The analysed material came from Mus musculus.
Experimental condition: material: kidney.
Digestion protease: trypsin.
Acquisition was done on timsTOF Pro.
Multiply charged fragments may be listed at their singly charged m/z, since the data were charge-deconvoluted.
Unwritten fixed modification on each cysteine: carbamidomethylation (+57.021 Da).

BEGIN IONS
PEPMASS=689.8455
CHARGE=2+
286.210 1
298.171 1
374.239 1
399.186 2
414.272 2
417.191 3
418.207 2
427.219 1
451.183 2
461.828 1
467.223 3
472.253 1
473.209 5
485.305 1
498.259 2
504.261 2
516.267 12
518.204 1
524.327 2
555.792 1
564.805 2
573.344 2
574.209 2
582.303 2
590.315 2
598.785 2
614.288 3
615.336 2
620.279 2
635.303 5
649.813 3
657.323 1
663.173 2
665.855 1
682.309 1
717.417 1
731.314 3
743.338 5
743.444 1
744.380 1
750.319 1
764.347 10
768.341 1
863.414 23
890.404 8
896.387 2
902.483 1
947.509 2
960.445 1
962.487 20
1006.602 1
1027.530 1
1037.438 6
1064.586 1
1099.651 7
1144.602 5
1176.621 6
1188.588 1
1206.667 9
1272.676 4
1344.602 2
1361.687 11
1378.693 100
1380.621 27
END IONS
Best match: DSK[hydroxyisobutyryl]VVEMVEEK - probable
Formula: C58H99N13O23S; Monoisotopic mass: 1377.6697 Da; Bonds covered: 6 of 10; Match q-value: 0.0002; Protein: La-related protein 1 (Larp1, Q6ZQ58); Residues: 438-448; Protein's organism: Mus musculus; Measured neutral mass: 1377.676 Da; Order taken from the database: D1-S2, V8-K11
Explained peaks: 504.261 -> y4; 635.303 -> y5; 764.347 -> y6; 863.414 -> y7; 962.487 -> y8; 1176.621 -> y9; 417.191 -> b3; 516.267 -> b4; 615.336 -> b5; 744.380 -> b6; 399.186 -> b3-H2O; 498.259 -> b4-H2O